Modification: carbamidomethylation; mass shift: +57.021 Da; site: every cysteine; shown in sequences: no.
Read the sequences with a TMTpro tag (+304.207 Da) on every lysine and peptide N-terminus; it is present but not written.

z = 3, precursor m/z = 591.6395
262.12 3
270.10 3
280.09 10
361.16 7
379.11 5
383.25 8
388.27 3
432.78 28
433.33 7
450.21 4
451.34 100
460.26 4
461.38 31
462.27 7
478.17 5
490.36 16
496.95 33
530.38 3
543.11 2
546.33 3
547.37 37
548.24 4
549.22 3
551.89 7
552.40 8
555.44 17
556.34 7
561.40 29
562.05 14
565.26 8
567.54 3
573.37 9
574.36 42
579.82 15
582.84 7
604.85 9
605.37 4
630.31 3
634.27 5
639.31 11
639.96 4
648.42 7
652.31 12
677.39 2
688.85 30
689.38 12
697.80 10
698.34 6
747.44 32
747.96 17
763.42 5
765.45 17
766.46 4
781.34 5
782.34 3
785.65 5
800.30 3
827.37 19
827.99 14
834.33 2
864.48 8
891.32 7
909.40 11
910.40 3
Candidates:
* FAELVGAESSVVCT [99%]
Chemical formula: C71[13C]7H126N16[15N]2O26S
Explained intensity: 42%
Backbone bonds with an ion: 10 of 13
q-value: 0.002
Protein: Probable subtilase-type protease inhibitor (sti, A0A291Q0S2)
Precursor neutral mass: 1771.897 Da
Residues the ladder does not order: F1-L4
Peaks accounted for: 280.09 = y2 | 379.11 = y3 | 478.17 = y4 | 565.26 = y5 | 781.34 = y7 | 909.40 = y9 | 765.45 = b4 | 864.48 = b5 | 461.38 = b6^2 | 496.95 = b7^2 | 561.40 = b8^2 | 604.85 = b9^2 | 648.42 = b10^2 | 697.80 = b11^2 | 827.37 = b13^2 | 361.16 = y3-H2O | 460.26 = y4-H2O | 834.33 = y8-H2O | 639.31 = b10-H2O^2 | 688.85 = b11-H2O^2 | 552.40 = b8-H2O^2 or y11-H2O^2 | 652.31 = y6 or b3 | 747.44 = b12^2 or b4-H2O | 766.46 = b4 13C | 782.34 = y7 13C | 910.40 = y9 13C

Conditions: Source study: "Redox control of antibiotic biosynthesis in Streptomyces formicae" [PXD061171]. The sample was sourced from Streptomyces formicae. Sample conditions: material: whole-cell biomass; medium: SFM agar; time: 5 days growth. Proteolytic enzyme: trypsin. MS2 spectra: CID, acquired on Orbitrap Eclipse. Fragment masses are of low resolution, good to about 0.5 m/z.